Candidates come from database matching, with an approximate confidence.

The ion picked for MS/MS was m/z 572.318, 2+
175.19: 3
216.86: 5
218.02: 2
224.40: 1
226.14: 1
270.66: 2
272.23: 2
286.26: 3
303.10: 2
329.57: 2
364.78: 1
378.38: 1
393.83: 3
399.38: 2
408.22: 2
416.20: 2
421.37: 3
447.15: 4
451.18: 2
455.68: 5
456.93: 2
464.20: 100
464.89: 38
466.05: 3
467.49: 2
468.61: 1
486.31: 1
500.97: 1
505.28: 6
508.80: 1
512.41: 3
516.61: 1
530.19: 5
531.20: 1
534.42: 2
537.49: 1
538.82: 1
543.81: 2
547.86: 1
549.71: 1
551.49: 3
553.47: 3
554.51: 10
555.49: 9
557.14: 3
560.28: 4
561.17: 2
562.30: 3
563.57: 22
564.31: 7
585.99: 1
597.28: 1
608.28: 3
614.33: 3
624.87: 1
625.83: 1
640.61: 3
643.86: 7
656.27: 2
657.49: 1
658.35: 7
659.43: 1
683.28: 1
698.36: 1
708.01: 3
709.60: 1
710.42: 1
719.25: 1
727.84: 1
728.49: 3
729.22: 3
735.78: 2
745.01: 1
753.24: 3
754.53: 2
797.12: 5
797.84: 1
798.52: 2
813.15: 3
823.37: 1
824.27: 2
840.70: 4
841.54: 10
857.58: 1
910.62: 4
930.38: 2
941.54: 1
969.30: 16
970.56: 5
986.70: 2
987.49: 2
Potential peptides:
#1 SEIRQNLQR (confidence 0.99)
Matched intensity: 44%
Cleavages seen: 6 of 8
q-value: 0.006
Protein match: Protein translocase subunit SecA (secA, A0A2T5IMH3)
Protein positions: 780-788
Residues whose order the peaks leave open: S1-E2, I3-R4
Assignments:
y1 175.19
y2 303.10
y3 416.20
y4 530.19
y5 658.35
y7++ 464.20
b5 614.33
b6 728.49
b7 841.54
b8 969.30
p-H2O++ 563.57
y4 13C 531.20
y5 13C 659.43

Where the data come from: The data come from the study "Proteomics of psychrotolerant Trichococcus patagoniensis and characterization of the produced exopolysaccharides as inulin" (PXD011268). Sample origin: Trichococcus patagoniensis. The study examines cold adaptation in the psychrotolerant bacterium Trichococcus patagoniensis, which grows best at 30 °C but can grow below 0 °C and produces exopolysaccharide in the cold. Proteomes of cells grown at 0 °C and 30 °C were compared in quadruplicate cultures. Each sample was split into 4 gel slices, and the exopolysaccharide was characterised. Conditions of this sample: strain: DSM 18806T; material: cells; treatment: growth at 0 °C; extract: French press lysate, in-gel tryptic digest; fraction: gel slice a. The enzyme used for digestion was trypsin. For these measurements the instrument was LTQ Orbitrap and fragmentation was done by CID. Low-resolution MS/MS; allow 0.5 m/z on fragment masses.